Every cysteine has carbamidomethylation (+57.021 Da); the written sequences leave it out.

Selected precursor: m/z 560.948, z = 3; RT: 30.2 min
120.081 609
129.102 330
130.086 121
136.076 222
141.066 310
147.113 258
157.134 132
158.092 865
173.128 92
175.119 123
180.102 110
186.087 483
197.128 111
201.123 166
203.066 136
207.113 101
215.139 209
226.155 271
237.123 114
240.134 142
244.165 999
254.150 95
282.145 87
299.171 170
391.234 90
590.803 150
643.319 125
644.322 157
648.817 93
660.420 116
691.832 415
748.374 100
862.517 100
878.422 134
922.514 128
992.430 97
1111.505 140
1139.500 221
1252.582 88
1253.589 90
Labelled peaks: 147.113 is y1 +K, 244.165 is y2 +P, 391.234 is y3 +F, 660.420 is y5 +RL, 922.514 is y7 +FD, 590.803 is y9++ +EE, 691.832 is y11++ +SD, 748.374 is y12++ +L, 186.087 is b2 +NA, 299.171 is b3 +L, 129.102 is y1-H2O, 130.086 is y1-NH3, 226.155 is y2-H2O, 282.145 is b3-NH3, 158.092 is a2, 173.128 is LS-CO internal, 201.123 is LS internal, 203.066 is SD internal, 120.081 is immonium F
Potential peptides:
1. NALSDEEFDRLFPK (prob. 99%)
Modifications: none
Chemical formula: C75H113N19O25
Theoretical neutral mass: 1679.8155 Da
Matched intensity: 66%
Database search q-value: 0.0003

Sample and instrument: Protease: trypsin. MS2 spectra: HCD, acquired on Q Exactive.